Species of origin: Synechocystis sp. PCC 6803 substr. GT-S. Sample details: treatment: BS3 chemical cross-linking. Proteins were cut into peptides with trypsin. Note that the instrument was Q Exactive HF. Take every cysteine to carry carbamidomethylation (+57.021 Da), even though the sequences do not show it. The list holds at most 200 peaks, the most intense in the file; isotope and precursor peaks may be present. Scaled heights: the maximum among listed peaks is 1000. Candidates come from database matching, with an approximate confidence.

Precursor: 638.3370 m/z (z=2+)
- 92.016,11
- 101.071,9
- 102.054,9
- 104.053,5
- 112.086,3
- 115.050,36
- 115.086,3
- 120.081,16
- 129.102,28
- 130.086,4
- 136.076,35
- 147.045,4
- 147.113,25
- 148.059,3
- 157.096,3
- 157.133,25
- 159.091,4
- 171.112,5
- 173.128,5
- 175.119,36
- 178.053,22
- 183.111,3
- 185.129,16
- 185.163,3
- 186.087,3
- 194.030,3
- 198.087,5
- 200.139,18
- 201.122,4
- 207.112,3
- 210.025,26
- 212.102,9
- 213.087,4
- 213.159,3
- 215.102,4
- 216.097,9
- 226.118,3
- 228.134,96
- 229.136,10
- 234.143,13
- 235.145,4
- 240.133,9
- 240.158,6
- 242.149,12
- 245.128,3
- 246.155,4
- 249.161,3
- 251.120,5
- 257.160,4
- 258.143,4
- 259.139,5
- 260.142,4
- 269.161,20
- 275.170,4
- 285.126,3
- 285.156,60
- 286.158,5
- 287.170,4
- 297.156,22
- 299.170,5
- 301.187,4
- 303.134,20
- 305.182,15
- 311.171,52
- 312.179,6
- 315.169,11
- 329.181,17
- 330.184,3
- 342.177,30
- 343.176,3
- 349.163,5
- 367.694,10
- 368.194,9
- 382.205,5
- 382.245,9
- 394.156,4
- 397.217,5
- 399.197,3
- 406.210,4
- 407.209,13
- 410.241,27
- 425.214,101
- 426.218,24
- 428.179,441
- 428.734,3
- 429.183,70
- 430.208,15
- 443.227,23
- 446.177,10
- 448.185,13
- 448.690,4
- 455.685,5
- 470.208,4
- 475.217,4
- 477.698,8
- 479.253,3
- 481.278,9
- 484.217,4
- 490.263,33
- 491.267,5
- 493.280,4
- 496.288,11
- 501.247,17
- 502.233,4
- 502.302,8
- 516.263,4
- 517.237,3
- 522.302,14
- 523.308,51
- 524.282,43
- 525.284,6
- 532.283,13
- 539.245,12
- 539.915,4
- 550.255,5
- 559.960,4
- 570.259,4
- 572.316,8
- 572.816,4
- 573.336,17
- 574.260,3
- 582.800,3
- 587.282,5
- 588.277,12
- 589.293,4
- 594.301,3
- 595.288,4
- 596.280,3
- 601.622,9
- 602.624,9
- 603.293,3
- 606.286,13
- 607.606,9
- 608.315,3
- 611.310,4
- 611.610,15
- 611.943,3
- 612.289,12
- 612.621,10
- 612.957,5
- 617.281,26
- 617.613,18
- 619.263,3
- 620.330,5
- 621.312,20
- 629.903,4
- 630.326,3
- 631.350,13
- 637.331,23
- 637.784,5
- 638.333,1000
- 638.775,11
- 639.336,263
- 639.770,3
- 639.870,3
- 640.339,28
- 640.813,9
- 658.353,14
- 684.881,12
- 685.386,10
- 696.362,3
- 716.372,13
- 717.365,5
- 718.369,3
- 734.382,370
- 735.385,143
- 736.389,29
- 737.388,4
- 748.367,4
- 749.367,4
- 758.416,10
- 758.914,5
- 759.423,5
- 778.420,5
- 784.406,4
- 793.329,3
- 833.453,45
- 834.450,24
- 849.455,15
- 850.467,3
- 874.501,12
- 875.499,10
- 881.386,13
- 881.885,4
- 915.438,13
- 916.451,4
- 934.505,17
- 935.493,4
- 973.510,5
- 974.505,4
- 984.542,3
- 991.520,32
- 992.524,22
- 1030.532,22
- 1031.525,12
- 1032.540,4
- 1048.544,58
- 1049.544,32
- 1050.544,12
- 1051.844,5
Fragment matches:
147.113	y1 +K
234.143	y2 +S
305.182	y3 +A
490.263	y5 +GQ
734.382	y7 +PF
367.694	y7 2+
833.453	y8 +V
934.505	y9 +T
991.520	y10 +G
1048.544	y11 +G
115.050	b1 +(+43.01)-A
228.134	b2 +L
285.156	b3 +G
342.177	b4 +G
443.227	b5 +T
129.102	y1-H2O
130.086	y1-NH3
287.170	y3-H2O
716.372	y7-H2O
973.510	y10-H2O
1030.532	y11-H2O
516.263	y11-NH3 2+
572.316	y12-H2O 2+
425.214	b5-H2O
524.282	b6-H2O
200.139	a2
257.160	a3
171.112	int(LG)
173.128	int(TV-CO)
183.111	int(TV-H2O)
186.087	int(GQ)
198.087	int(GGT-H2O)
201.122	int(TV)
216.097	int(GGT)
240.133	int(GTV-H2O)
245.128	int(PF)
258.143	int(GTV)
315.169	int(GGTV)
329.181	int(LGGT)
430.208	int(PFGQ)
501.247	int(PFGQA)
588.277	int(PFGQAS)
101.071	imm Q
120.081	imm F
229.136	b2 M+1
235.145	y2 M+1
286.158	b3 M+1
330.184	int(LGGT) M+1
368.194	y7 2+ M+1
426.218	b5-H2O M+1
491.267	y5 M+1
525.284	b6-H2O M+1
572.816	y12-H2O 2+ M+1
735.385	y7 M+1
736.389	y7 M+2
737.388	y7 M+3
834.450	y8 M+1
974.505	y10-H2O M+1
992.524	y10 M+1
1049.544	y11 M+1
1050.544	y11 M+2
Best candidate: (+43.01)-ALGGTVPFGQASK
Confidence: probable
Other candidates: nothing close
Modifications: carbamylation on the N-terminus | Theoretical neutral mass: 1274.6619 Da | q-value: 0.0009 | Protein's organism: Synechocystis sp. | Order taken from the database: P7-F8, G9-Q10